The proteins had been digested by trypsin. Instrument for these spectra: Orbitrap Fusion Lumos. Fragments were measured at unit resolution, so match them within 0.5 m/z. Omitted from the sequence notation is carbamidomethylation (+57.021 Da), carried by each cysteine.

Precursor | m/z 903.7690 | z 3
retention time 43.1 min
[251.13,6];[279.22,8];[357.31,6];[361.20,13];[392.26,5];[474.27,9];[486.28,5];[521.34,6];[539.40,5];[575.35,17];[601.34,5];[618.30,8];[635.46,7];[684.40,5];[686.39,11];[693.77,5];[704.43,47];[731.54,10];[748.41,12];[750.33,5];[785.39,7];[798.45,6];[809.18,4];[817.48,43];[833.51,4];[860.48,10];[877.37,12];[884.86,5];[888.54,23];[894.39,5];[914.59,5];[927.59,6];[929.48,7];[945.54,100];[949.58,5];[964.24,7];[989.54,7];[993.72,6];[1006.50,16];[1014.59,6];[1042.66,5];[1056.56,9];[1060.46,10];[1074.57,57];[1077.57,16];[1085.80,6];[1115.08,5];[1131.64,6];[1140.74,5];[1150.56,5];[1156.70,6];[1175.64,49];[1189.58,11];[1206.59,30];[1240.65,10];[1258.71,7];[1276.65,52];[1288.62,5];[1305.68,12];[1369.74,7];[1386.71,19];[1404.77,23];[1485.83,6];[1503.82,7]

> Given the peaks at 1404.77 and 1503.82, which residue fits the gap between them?
The residue matching the gap of 99.05 is valine (V), residue mass 99.07.

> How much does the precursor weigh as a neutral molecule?
The calculation (m/z − 1.00728) × 3 returns 2708.285 Da.

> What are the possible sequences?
{"FMLENLEEAEVQTTEGAIETLGER": "confident"}

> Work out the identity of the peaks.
{"945.54": "y9", "1074.57": "y10", "1276.65": "y12", "1175.64": "y11", "704.43": "y6", "817.48": "y7", "1206.59": "b10", "1404.77": "y13", "888.54": "y8", "1386.71": "y13-H2O", "575.35": "y5", "1077.57": "b9", "1006.50": "b8", "361.20": "y3", "1305.68": "b11", "748.41": "b6", "877.37": "b7", "686.39": "y6-H2O", "1189.58": "b10-NH3", "1060.46": "b9-NH3", "860.48": "b7-NH3", "1056.56": "y10-H2O", "474.27": "y4", "618.30": "b5-NH3", "279.22": "b2", "1258.71": "y12-H2O", "989.54": "b8-NH3", "1503.82": "y14", "635.46": "b5", "251.13": "a2", "521.34": "b4", "1485.83": "y14-H2O", "927.59": "y9-H2O", "392.26": "b3", "1288.62": "b11-NH3", "1150.56": "y21-H2O(2+)"}

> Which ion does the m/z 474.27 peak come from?
m/z 474.27: y4, the last 4 residues (LGER), charge 1+.

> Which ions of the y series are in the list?
y3, y4, y5, y6, y7, y8, y9, y10, y11, y12, y13 and y14.

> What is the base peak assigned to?
The peak at m/z 945.54 is assigned to y9, which represents the last 9 residues (GAIETLGER), charge 1+.

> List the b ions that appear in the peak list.
b2, b3, b4, b5, b6, b7, b8, b9, b10 and b11.